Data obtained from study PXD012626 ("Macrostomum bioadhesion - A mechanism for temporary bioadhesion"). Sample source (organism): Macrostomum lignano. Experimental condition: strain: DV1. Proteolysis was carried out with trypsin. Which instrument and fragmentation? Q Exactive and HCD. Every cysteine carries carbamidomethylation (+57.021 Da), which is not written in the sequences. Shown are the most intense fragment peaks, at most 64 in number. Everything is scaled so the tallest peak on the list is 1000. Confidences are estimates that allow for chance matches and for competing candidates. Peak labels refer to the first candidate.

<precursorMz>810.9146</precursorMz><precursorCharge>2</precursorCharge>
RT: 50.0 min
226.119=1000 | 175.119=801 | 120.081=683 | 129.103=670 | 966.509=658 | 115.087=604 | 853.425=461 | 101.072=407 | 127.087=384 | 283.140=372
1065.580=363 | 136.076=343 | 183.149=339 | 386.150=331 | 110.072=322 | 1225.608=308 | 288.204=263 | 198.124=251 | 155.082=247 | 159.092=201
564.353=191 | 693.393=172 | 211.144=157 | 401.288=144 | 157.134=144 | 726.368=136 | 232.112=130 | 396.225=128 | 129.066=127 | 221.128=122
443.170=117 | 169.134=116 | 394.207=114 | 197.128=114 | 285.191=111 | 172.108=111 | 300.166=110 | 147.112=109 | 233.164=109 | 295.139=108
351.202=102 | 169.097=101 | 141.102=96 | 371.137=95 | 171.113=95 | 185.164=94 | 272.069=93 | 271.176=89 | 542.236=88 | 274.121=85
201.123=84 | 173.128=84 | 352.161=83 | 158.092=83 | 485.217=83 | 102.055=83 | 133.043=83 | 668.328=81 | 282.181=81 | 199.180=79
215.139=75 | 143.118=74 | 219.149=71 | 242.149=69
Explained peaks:
  101.07 imm. Q
  102.06 imm. E
  133.04 imm. C(cam)
  136.08 imm. Y
  143.12 a2
  158.09 y1-NH3
  171.11 b2
  175.12 y1
  271.18 y2-NH3
  283.14 int(GPQ)
  288.20 y2
  386.15 int(PQC)
  396.23 b4
  401.29 y3
  443.17 int(GPQC)
  485.22 int(PQCV)
  564.35 y4
  668.33 y10-H2O++
  693.39 y5
  853.43 y6
  966.51 y7
  1065.58 y8
  1225.61 y9
Likeliest peptide: IGPQCVLCEYIIR
Match confidence: 99%
Elemental formula: C71H117N19O20S2 | Theoretical neutral mass: 1619.8164 Da | Precursor mass error: -1.1 ppm | Matched intensity: 42% | Backbone bonds with an ion: 10 of 12 | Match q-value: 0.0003 | Order not fixed by the main ion series: I1-G2, P3-Q4